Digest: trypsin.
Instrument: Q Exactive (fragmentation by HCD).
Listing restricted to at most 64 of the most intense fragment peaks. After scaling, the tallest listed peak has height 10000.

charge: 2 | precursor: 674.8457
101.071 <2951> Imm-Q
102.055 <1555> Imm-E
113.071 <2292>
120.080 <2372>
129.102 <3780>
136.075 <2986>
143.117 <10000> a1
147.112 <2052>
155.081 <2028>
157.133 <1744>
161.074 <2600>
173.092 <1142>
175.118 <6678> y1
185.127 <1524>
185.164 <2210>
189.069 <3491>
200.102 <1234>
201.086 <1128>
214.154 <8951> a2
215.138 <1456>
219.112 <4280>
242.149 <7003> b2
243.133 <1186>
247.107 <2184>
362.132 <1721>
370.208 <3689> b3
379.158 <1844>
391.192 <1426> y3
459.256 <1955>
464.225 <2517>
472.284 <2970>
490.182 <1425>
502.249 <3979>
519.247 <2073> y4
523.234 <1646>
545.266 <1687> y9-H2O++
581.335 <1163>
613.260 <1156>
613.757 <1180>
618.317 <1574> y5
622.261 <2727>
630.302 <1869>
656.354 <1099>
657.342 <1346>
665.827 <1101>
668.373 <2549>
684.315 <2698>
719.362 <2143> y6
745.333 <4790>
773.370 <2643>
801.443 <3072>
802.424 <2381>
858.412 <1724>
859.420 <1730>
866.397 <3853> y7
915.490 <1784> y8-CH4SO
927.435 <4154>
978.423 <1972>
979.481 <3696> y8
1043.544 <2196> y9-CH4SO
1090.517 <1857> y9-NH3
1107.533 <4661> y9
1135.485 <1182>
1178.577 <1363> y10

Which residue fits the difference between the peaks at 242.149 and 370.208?
The gap comes to 128.059. The residue that fits is glutamine (Q), residue mass 128.059.

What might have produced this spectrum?
[+57.0215]-LAQLM[+15.9949]TVQSER - fairly confident, 85%